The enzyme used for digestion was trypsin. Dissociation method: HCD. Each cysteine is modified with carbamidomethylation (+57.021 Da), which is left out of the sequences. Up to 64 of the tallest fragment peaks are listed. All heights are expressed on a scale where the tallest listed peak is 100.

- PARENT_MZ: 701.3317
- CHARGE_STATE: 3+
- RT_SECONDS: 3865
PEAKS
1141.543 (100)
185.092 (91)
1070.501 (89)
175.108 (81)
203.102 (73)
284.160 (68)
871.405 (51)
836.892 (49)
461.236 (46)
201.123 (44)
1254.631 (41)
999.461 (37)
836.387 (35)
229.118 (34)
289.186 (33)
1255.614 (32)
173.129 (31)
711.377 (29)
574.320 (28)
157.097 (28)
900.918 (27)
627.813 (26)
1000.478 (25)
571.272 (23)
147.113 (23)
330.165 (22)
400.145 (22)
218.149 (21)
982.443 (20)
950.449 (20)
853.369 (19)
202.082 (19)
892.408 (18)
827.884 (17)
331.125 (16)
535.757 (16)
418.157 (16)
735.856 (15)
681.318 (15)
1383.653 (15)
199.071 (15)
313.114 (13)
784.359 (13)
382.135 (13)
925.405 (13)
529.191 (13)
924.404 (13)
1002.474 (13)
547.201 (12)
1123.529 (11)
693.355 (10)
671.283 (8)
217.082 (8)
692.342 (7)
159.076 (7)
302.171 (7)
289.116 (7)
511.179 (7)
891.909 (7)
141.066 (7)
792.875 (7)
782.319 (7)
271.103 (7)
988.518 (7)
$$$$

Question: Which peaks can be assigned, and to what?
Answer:
147.11: y1 +K
218.15: y2 +A
289.19: y3 +A
461.24: y5 +GD
574.32: y6 +L
711.38: y7 +H
871.41: y8 +C
999.46: y9 +Q
1070.50: y10 +A
535.76: y10^2
1141.54: y11 +A
571.27: y11^2
1254.63: y12 +L
627.81: y12^2
1383.65: y13 +E
692.34: y13^2
735.86: y14^2 +S
792.88: y15^2 +N
836.39: y16^2 +S
900.92: y17^2 +E
950.45: y18^2 +V
203.10: b2 +TT
302.17: b3 +V
201.12: y2-17
693.36: y7-18
982.44: y9-17
1123.53: y11-18
784.36: y15-17^2
827.88: y16-17^2
891.91: y17-18^2
892.41: y17-17^2
185.09: b2-18
284.16: b3-18
175.11: a2
199.07: internal-ES-18
202.08: internal-SN
217.08: internal-ES
229.12: internal-VE
271.10: internal-SNS-18
289.12: internal-SNS
313.11: internal-ESN-18
330.17: internal-TVE
331.13: internal-ESN
418.16: internal-ESNS
836.89: y16^2 13C

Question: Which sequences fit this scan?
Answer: TTVESNSELAAQCHLGDAAK
Confidence in the match: confident
Not ruled out: n/a

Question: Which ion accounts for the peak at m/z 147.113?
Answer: The ion y1 gives the peak at m/z 147.113; it corresponds to the last residue (K), charge 1+.